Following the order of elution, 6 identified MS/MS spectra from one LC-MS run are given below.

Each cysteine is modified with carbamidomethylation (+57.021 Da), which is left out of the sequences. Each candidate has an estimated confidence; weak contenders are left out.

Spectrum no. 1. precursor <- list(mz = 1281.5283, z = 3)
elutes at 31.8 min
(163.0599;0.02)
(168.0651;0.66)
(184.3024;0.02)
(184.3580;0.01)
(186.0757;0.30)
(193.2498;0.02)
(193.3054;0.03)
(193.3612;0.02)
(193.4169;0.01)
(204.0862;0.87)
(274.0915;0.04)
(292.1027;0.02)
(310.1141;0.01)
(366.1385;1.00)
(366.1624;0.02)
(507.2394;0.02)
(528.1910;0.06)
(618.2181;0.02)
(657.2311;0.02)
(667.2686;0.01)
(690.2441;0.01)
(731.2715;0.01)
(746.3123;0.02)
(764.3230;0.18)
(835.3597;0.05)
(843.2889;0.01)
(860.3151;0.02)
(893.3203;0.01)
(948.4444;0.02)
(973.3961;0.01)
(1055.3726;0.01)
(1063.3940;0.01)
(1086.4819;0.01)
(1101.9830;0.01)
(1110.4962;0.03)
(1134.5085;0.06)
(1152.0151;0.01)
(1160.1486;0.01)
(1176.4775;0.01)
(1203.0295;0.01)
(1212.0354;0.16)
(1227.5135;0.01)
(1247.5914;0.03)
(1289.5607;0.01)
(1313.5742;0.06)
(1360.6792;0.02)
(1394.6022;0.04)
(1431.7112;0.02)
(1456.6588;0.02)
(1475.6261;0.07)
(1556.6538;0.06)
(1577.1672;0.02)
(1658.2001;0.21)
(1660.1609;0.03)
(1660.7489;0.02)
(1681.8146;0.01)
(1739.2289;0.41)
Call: GDHNDSYALLGELAPCGSTDK plus an N-glycan near 1623 Da; its composition is open, probability 0.90
Peak annotations:
(163.0599;0.02) "?"
(168.0651;0.66) "ox HexNAc-2H2O"
(184.3024;0.02) "?"
(184.3580;0.01) "?"
(186.0757;0.30) "ox HexNAc-H2O"
(193.2498;0.02) "?"
(193.3054;0.03) "?"
(193.3612;0.02) "?"
(193.4169;0.01) "?"
(204.0862;0.87) "ox HexNAc"
(274.0915;0.04) "?"
(292.1027;0.02) "b3-H2O+"
(310.1141;0.01) "b3+"
(366.1385;1.00) "ox HexHexNAc"
(366.1624;0.02) "?"
(507.2394;0.02) "y5+"
(528.1910;0.06) "ox Hex2HexNAc"
(618.2181;0.02) "int PCGSTD"
(657.2311;0.02) "?"
(667.2686;0.01) "y6+"
(690.2441;0.01) "?"
(731.2715;0.01) "?"
(746.3123;0.02) "y7-H2O+"
(764.3230;0.18) "y7+"
(835.3597;0.05) "y8+"
(843.2889;0.01) "b8-NH3+"
(860.3151;0.02) "b8+"
(893.3203;0.01) "?"
(948.4444;0.02) "y9+"
(973.3961;0.01) "b9+"
(1055.3726;0.01) "?"
(1063.3940;0.01) "?"
(1086.4819;0.01) "b10+"
(1101.9830;0.01) "?"
(1110.4962;0.03) "Y0++"
(1134.5085;0.06) "y11+"
(1152.0151;0.01) "?"
(1160.1486;0.01) "?"
(1176.4775;0.01) "?"
(1203.0295;0.01) "?"
(1212.0354;0.16) "Y1++"
(1227.5135;0.01) "?"
(1247.5914;0.03) "y12+"
(1289.5607;0.01) "?"
(1313.5742;0.06) "Y2++"
(1360.6792;0.02) "y13+"
(1394.6022;0.04) "Y3++"
(1431.7112;0.02) "y14+"
(1456.6588;0.02) "b14+"
(1475.6261;0.07) "Y4++"
(1556.6538;0.06) "Y5++"
(1577.1672;0.02) "?"
(1658.2001;0.21) "?"
(1660.1609;0.03) "?"
(1660.7489;0.02) "?"
(1681.8146;0.01) "y16+"
(1739.2289;0.41) "?"

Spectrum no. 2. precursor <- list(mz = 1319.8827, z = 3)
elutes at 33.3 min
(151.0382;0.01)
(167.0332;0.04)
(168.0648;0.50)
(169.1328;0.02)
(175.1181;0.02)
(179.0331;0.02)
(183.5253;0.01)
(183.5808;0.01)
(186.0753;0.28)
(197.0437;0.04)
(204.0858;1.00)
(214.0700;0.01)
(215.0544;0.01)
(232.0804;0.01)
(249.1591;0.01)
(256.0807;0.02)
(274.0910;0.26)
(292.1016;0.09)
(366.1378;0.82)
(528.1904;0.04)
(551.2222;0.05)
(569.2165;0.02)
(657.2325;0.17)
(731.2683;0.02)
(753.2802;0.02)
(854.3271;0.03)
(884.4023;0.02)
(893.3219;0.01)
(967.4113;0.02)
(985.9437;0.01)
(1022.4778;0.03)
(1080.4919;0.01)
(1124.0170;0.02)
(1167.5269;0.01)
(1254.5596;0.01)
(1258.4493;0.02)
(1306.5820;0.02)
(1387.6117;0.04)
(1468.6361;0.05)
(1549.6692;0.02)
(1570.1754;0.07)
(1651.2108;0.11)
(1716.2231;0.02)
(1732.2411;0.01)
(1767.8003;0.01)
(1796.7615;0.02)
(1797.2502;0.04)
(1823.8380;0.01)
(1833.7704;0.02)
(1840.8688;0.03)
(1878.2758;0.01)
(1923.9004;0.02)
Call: YLPVN(+2116.76)SSLLTSDCSER, probability 0.90
Peak annotations:
(151.0382;0.01) "?"
(167.0332;0.04) "?"
(168.0648;0.50) "ox HexNAc-2H2O"
(169.1328;0.02) "?"
(175.1181;0.02) "y1+"
(179.0331;0.02) "?"
(183.5253;0.01) "?"
(183.5808;0.01) "?"
(186.0753;0.28) "ox HexNAc-H2O"
(197.0437;0.04) "?"
(204.0858;1.00) "ox HexNAc"
(214.0700;0.01) "?"
(215.0544;0.01) "?"
(232.0804;0.01) "?"
(249.1591;0.01) "a2+"
(256.0807;0.02) "?"
(274.0910;0.26) "ox NeuAc-H2O"
(292.1016;0.09) "ox NeuAc"
(366.1378;0.82) "ox HexHexNAc"
(528.1904;0.04) "ox Hex2HexNAc"
(551.2222;0.05) "y4+"
(569.2165;0.02) "?"
(657.2325;0.17) "ox HexHexNAcNeuAc"
(731.2683;0.02) "?"
(753.2802;0.02) "y6+"
(854.3271;0.03) "y7+"
(884.4023;0.02) "?"
(893.3219;0.01) "?"
(967.4113;0.02) "y8+"
(985.9437;0.01) "?"
(1022.4778;0.03) "Y1++"
(1080.4919;0.01) "y9+"
(1124.0170;0.02) "Y2++"
(1167.5269;0.01) "y10+"
(1254.5596;0.01) "y11+"
(1258.4493;0.02) "?"
(1306.5820;0.02) "?"
(1387.6117;0.04) "?"
(1468.6361;0.05) "?"
(1549.6692;0.02) "?"
(1570.1754;0.07) "?"
(1651.2108;0.11) "?"
(1716.2231;0.02) "?"
(1732.2411;0.01) "?"
(1767.8003;0.01) "?"
(1796.7615;0.02) "?"
(1797.2502;0.04) "?"
(1823.8380;0.01) "?"
(1833.7704;0.02) "?"
(1840.8688;0.03) "Y0+"
(1878.2758;0.01) "?"
(1923.9004;0.02) "?"

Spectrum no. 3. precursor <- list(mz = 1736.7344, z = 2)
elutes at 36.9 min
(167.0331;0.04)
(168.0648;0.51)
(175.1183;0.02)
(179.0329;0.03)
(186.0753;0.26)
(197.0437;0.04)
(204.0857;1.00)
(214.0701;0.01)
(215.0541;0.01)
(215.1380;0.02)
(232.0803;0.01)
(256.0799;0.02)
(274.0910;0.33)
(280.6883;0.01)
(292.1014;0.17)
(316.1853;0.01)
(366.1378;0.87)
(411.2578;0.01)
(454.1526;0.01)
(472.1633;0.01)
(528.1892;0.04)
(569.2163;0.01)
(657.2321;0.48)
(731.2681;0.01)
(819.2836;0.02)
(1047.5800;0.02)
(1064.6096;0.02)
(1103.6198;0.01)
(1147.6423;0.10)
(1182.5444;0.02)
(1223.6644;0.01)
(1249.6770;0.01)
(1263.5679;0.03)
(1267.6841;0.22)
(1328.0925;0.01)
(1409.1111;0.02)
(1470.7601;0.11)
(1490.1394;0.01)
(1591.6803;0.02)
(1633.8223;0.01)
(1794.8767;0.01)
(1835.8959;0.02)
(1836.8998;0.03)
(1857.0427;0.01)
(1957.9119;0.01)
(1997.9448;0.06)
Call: TLTLFN(+2407.85)VTR, probability 0.90
Peak annotations:
(167.0331;0.04) "?"
(168.0648;0.51) "ox HexNAc-2H2O"
(175.1183;0.02) "y1+"
(179.0329;0.03) "?"
(186.0753;0.26) "ox HexNAc-H2O"
(197.0437;0.04) "?"
(204.0857;1.00) "ox HexNAc"
(214.0701;0.01) "?"
(215.0541;0.01) "?"
(215.1380;0.02) "b2+"
(232.0803;0.01) "?"
(256.0799;0.02) "?"
(274.0910;0.33) "ox NeuAc-H2O"
(280.6883;0.01) "?"
(292.1014;0.17) "ox NeuAc"
(316.1853;0.01) "b3+"
(366.1378;0.87) "ox HexHexNAc"
(411.2578;0.01) "b4-H2O+"
(454.1526;0.01) "?"
(472.1633;0.01) "?"
(528.1892;0.04) "ox Hex2HexNAc"
(569.2163;0.01) "?"
(657.2321;0.48) "ox HexHexNAcNeuAc"
(731.2681;0.01) "?"
(819.2836;0.02) "?"
(1047.5800;0.02) "?"
(1064.6096;0.02) "Y0+"
(1103.6198;0.01) "?"
(1147.6423;0.10) "?"
(1182.5444;0.02) "?"
(1223.6644;0.01) "?"
(1249.6770;0.01) "?"
(1263.5679;0.03) "?"
(1267.6841;0.22) "Y1+"
(1328.0925;0.01) "?"
(1409.1111;0.02) "?"
(1470.7601;0.11) "Y2+"
(1490.1394;0.01) "?"
(1591.6803;0.02) "?"
(1633.8223;0.01) "?"
(1794.8767;0.01) "Y4+"
(1835.8959;0.02) "?"
(1836.8998;0.03) "?"
(1857.0427;0.01) "?"
(1957.9119;0.01) "?"
(1997.9448;0.06) "?"

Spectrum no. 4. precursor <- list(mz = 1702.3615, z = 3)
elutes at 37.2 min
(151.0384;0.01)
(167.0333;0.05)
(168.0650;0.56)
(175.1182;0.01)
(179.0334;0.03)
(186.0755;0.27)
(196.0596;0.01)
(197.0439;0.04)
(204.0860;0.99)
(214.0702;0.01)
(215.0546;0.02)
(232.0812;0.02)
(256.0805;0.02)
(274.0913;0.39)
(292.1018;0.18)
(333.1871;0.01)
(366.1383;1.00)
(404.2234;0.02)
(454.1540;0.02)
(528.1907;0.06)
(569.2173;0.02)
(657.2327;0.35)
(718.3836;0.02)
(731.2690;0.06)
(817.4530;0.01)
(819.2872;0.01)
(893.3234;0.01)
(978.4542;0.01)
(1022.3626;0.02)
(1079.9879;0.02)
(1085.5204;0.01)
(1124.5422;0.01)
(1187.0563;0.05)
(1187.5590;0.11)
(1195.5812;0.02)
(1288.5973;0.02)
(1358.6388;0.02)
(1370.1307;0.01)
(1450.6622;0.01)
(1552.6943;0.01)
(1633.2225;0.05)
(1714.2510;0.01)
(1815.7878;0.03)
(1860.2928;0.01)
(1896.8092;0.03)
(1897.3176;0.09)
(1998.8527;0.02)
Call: ITPNNN(+2935.04)GTYACFVSNLATGR, probability 0.90
Peak annotations:
(151.0384;0.01) "?"
(167.0333;0.05) "?"
(168.0650;0.56) "ox HexNAc-2H2O"
(175.1182;0.01) "y1+"
(179.0334;0.03) "?"
(186.0755;0.27) "ox HexNAc-H2O"
(196.0596;0.01) "?"
(197.0439;0.04) "?"
(204.0860;0.99) "ox HexNAc"
(214.0702;0.01) "?"
(215.0546;0.02) "?"
(232.0812;0.02) "?"
(256.0805;0.02) "?"
(274.0913;0.39) "ox NeuAc-H2O"
(292.1018;0.18) "ox NeuAc"
(333.1871;0.01) "y3+"
(366.1383;1.00) "ox HexHexNAc"
(404.2234;0.02) "y4+"
(454.1540;0.02) "?"
(528.1907;0.06) "ox Hex2HexNAc"
(569.2173;0.02) "?"
(657.2327;0.35) "ox HexHexNAcNeuAc"
(718.3836;0.02) "y7+"
(731.2690;0.06) "?"
(817.4530;0.01) "y8+"
(819.2872;0.01) "?"
(893.3234;0.01) "?"
(978.4542;0.01) "y18++"
(1022.3626;0.02) "?"
(1079.9879;0.02) "?"
(1085.5204;0.01) "Y0++"
(1124.5422;0.01) "y10+"
(1187.0563;0.05) "Y1++"
(1187.5590;0.11) "Y1++ isotope"
(1195.5812;0.02) "y11+"
(1288.5973;0.02) "Y2++"
(1358.6388;0.02) "y12+"
(1370.1307;0.01) "?"
(1450.6622;0.01) "Y4++"
(1552.6943;0.01) "?"
(1633.2225;0.05) "?"
(1714.2510;0.01) "?"
(1815.7878;0.03) "?"
(1860.2928;0.01) "?"
(1896.8092;0.03) "?"
(1897.3176;0.09) "?"
(1998.8527;0.02) "?"

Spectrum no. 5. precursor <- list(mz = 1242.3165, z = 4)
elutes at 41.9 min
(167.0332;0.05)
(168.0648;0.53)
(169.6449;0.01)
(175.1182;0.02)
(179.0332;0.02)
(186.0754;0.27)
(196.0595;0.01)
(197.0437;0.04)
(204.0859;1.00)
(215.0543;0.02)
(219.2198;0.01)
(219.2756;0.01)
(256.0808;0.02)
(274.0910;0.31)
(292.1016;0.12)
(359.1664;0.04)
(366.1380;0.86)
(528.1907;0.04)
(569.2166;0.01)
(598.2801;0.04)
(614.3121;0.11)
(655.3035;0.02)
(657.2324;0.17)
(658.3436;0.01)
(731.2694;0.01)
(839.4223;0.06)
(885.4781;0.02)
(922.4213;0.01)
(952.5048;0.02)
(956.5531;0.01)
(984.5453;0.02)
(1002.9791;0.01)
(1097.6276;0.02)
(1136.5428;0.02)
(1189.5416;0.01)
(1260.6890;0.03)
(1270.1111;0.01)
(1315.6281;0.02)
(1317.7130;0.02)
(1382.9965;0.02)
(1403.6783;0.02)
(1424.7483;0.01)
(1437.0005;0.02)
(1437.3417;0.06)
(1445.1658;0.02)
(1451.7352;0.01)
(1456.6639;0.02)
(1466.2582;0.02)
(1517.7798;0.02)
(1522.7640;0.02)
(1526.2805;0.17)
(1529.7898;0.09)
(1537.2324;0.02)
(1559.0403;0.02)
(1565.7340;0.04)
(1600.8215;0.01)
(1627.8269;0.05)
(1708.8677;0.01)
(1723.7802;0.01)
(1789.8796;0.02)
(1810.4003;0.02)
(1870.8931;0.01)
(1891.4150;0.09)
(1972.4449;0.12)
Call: RSDSVILNVLYGPDAPTISPLN(+2116.76)TSYR at M+1, probability 0.90
Peak annotations:
(167.0332;0.05) "?"
(168.0648;0.53) "ox HexNAc-2H2O"
(169.6449;0.01) "?"
(175.1182;0.02) "y1+"
(179.0332;0.02) "?"
(186.0754;0.27) "ox HexNAc-H2O"
(196.0595;0.01) "?"
(197.0437;0.04) "?"
(204.0859;1.00) "ox HexNAc"
(215.0543;0.02) "?"
(219.2198;0.01) "?"
(219.2756;0.01) "?"
(256.0808;0.02) "?"
(274.0910;0.31) "ox NeuAc-H2O"
(292.1016;0.12) "ox NeuAc"
(359.1664;0.04) "b3+"
(366.1380;0.86) "ox HexHexNAc"
(528.1907;0.04) "ox Hex2HexNAc"
(569.2166;0.01) "?"
(598.2801;0.04) "?"
(614.3121;0.11) "?"
(655.3035;0.02) "?"
(657.2324;0.17) "ox HexHexNAcNeuAc"
(658.3436;0.01) "b6+"
(731.2694;0.01) "?"
(839.4223;0.06) "?"
(885.4781;0.02) "b8+"
(922.4213;0.01) "?"
(952.5048;0.02) "?"
(956.5531;0.01) "a9+"
(984.5453;0.02) "b9+"
(1002.9791;0.01) "?"
(1097.6276;0.02) "b10+"
(1136.5428;0.02) "?"
(1189.5416;0.01) "?"
(1260.6890;0.03) "b11+"
(1270.1111;0.01) "?"
(1315.6281;0.02) "?"
(1317.7130;0.02) "b12+"
(1382.9965;0.02) "?"
(1403.6783;0.02) "?"
(1424.7483;0.01) "Y0++"
(1437.0005;0.02) "?"
(1437.3417;0.06) "?"
(1445.1658;0.02) "?"
(1451.7352;0.01) "?"
(1456.6639;0.02) "?"
(1466.2582;0.02) "?"
(1517.7798;0.02) "?"
(1522.7640;0.02) "?"
(1526.2805;0.17) "Y1++"
(1529.7898;0.09) "b14+"
(1537.2324;0.02) "?"
(1559.0403;0.02) "?"
(1565.7340;0.04) "?"
(1600.8215;0.01) "b15+"
(1627.8269;0.05) "Y2++"
(1708.8677;0.01) "?"
(1723.7802;0.01) "?"
(1789.8796;0.02) "Y4++"
(1810.4003;0.02) "?"
(1870.8931;0.01) "Y5++"
(1891.4150;0.09) "?"
(1972.4449;0.12) "?"

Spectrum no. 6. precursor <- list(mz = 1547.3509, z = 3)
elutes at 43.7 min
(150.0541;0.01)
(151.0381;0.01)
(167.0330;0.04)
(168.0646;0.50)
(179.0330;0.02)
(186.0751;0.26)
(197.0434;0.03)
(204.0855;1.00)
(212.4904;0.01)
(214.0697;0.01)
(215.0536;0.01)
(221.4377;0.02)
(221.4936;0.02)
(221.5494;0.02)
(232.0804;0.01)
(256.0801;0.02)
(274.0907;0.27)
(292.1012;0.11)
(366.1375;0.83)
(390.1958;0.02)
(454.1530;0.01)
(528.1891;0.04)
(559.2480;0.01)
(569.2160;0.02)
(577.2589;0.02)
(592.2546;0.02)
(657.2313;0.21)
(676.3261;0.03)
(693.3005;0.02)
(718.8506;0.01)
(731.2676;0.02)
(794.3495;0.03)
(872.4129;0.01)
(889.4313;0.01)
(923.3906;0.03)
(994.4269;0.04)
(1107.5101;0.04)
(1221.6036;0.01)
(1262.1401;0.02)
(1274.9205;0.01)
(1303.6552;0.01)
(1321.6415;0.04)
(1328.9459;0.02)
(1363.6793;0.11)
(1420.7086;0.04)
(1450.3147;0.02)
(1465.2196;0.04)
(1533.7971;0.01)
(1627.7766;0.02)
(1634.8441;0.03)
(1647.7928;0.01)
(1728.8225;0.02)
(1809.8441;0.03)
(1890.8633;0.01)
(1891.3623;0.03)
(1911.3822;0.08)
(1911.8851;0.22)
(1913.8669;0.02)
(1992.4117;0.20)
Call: ADDKFVN(+2116.76)VTIVTILAETTSDNEK, probability 0.90
Peak annotations:
(150.0541;0.01) "?"
(151.0381;0.01) "?"
(167.0330;0.04) "?"
(168.0646;0.50) "ox HexNAc-2H2O"
(179.0330;0.02) "?"
(186.0751;0.26) "ox HexNAc-H2O"
(197.0434;0.03) "?"
(204.0855;1.00) "ox HexNAc"
(212.4904;0.01) "?"
(214.0697;0.01) "?"
(215.0536;0.01) "?"
(221.4377;0.02) "?"
(221.4936;0.02) "?"
(221.5494;0.02) "?"
(232.0804;0.01) "?"
(256.0801;0.02) "?"
(274.0907;0.27) "ox NeuAc-H2O"
(292.1012;0.11) "ox NeuAc"
(366.1375;0.83) "ox HexHexNAc"
(390.1958;0.02) "y3+"
(454.1530;0.01) "?"
(528.1891;0.04) "ox Hex2HexNAc"
(559.2480;0.01) "b5-H2O+"
(569.2160;0.02) "?"
(577.2589;0.02) "b5+"
(592.2546;0.02) "y5+"
(657.2313;0.21) "ox HexHexNAcNeuAc"
(676.3261;0.03) "b6+"
(693.3005;0.02) "y6+"
(718.8506;0.01) "?"
(731.2676;0.02) "?"
(794.3495;0.03) "y7+"
(872.4129;0.01) "b8-NH3+"
(889.4313;0.01) "b8+"
(923.3906;0.03) "y8+"
(994.4269;0.04) "y9+"
(1107.5101;0.04) "y10+"
(1221.6036;0.01) "?"
(1262.1401;0.02) "Y0++"
(1274.9205;0.01) "?"
(1303.6552;0.01) "?"
(1321.6415;0.04) "y12+"
(1328.9459;0.02) "?"
(1363.6793;0.11) "Y1++"
(1420.7086;0.04) "y13+"
(1450.3147;0.02) "?"
(1465.2196;0.04) "Y2++"
(1533.7971;0.01) "y14+"
(1627.7766;0.02) "?"
(1634.8441;0.03) "y15+"
(1647.7928;0.01) "?"
(1728.8225;0.02) "?"
(1809.8441;0.03) "?"
(1890.8633;0.01) "?"
(1891.3623;0.03) "?"
(1911.3822;0.08) "?"
(1911.8851;0.22) "?"
(1913.8669;0.02) "?"
(1992.4117;0.20) "?"

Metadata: Proteins were proteolysed with trypsin. Ions fragmented via HCD.